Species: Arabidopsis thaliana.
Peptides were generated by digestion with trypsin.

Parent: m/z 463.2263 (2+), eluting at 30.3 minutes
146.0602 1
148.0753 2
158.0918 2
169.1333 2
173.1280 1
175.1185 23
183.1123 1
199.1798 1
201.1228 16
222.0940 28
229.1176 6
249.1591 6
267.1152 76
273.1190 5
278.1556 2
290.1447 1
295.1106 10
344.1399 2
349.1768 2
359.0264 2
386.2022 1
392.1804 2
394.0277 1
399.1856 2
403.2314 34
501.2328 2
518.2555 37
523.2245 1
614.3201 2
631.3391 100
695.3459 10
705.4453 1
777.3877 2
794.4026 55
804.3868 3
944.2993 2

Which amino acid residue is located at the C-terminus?
R, that is, arginine.

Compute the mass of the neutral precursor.
By the relation M = (m/z − 1.00728) × 2, M is 924.438 Da.

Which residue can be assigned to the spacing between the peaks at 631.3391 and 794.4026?
A difference of 163.0635 is observed; it matches tyrosine (Y), residue mass 163.0633.

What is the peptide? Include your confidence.
MYLDLDR [0.99]

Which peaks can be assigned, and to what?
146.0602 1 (?)
148.0753 2 (?)
158.0918 2 (y1-NH3)
169.1333 2 (?)
173.1280 1 (?)
175.1185 23 (y1)
183.1123 1 (?)
199.1798 1 (?)
201.1228 16 (int(LD-CO))
222.0940 28 (?)
229.1176 6 (int(LD))
249.1591 6 (?)
267.1152 76 (a2)
273.1190 5 (y2-NH3)
278.1556 2 (?)
290.1447 1 (y2)
295.1106 10 (b2)
344.1399 2 (?)
349.1768 2 (?)
359.0264 2 (?)
386.2022 1 (y3-NH3)
392.1804 2 (int(YLD))
394.0277 1 (?)
399.1856 2 (?)
403.2314 34 (y3)
501.2328 2 (y4-NH3)
518.2555 37 (y4)
523.2245 1 (b4)
614.3201 2 (?)
631.3391 100 (y5)
695.3459 10 (?)
705.4453 1 (?)
777.3877 2 (?)
794.4026 55 (y6)
804.3868 3 (?)
944.2993 2 (?)

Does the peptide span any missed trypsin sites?
No site was missed.